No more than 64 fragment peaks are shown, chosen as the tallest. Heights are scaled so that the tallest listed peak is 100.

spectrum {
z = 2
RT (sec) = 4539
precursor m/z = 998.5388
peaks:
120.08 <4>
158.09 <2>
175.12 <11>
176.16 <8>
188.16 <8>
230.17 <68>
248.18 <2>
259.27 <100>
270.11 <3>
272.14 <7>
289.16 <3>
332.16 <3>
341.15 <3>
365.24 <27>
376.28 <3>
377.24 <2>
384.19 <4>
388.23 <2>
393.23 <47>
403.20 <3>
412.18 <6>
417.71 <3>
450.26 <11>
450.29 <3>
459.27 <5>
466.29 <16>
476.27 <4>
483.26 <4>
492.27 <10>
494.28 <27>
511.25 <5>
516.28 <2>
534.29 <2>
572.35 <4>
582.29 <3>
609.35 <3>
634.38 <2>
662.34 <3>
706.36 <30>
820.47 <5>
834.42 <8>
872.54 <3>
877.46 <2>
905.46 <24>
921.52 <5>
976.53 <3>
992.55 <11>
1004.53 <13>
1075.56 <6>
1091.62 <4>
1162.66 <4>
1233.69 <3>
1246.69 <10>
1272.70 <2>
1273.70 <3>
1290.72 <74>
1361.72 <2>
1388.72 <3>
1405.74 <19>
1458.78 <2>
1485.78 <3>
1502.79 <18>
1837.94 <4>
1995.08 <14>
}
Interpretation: (tmt)-YTPN(deam)GAAVATFTLAVNR (confidence 99%)
Calculated monoisotopic mass: 1995.0628 Da
Intensity explained: 69%
Bonds covered: 15 of 16
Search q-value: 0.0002
Species: Bacillus subtilis
Residues the ladder does not order: F11-T12
Interpreted peaks: y1 (175.12), y2 (289.16), y3 (388.23), y4 (459.27), y5 (572.35), y7 (820.47), y8 (921.52), y9 (992.55), y10 (1091.62), y11 (1162.66), y12 (1233.69), y13 (1290.72), y14 (1405.74), y15 (1502.79), b1 (393.23), b2 (494.28), b4 (706.36), b6 (834.42), b7 (905.46), b8 (1004.53), b9 (1075.56), y1-NH3 (158.09), y2-NH3 (272.14), y13-H2O (1272.70), y13-NH3 (1273.70), y14-NH3 (1388.72), y15-NH3 (1485.78), b2-H2O (476.27), a1 (365.24), a2 (466.29), a7 (877.46), a8 (976.53), int. PN(deam)G (270.11), int. PN(deam)GA (341.15), int. PN(deam)GAA (412.18), int. PN(deam)GAAV (511.25), immonium F (120.08), tag ion (230.17)

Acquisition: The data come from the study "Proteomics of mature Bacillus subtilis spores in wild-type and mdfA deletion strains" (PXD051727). Organism(s): Bacillus subtilis PY79. The sample: strain: PY79; material: mature spores; extract: high pH reversed-phase peptide fraction; fraction: 5. The proteins were cleaved with trypsin. MS used: Orbitrap Fusion.